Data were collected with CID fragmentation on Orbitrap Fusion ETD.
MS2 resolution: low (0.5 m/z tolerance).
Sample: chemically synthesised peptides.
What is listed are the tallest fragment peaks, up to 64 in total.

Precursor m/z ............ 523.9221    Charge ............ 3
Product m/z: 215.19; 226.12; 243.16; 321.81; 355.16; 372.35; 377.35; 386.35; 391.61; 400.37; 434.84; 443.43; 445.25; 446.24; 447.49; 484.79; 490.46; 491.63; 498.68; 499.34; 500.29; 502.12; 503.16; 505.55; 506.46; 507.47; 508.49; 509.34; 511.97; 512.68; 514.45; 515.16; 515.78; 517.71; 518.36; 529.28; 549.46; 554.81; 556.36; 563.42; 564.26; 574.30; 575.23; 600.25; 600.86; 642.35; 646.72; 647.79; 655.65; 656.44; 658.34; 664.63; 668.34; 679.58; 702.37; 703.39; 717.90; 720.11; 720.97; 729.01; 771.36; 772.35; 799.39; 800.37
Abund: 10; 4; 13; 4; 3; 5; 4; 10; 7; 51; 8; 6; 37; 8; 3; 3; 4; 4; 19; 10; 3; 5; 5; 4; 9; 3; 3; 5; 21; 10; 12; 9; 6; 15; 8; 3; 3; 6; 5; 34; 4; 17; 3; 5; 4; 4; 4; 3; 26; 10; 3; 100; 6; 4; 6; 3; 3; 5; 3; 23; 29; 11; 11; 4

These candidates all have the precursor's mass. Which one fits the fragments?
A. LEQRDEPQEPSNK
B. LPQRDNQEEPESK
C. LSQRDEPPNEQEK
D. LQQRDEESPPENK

LEQRDEPQEPSNK (A). The number of matched b and y ions is 17 for A, 4 for B, 6 for C and 6 for D.

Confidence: very strong
Fragment annotation:
215.19  a2
243.16  b2
386.35  b6^2
400.37  y7^2
434.84  b7^2
445.25  y4
446.24  y4 M+1
498.68  b8^2
563.42  b9^2
574.30  y5
575.23  y5 M+1
600.25  y10^2
642.35  b5
655.65  b11^2 or y11-H2O^2
664.63  y11^2
702.37  y6
703.39  y6 M+1
729.01  y12^2
771.36  b6
772.35  b6 M+1
799.39  y7
800.37  y7 M+1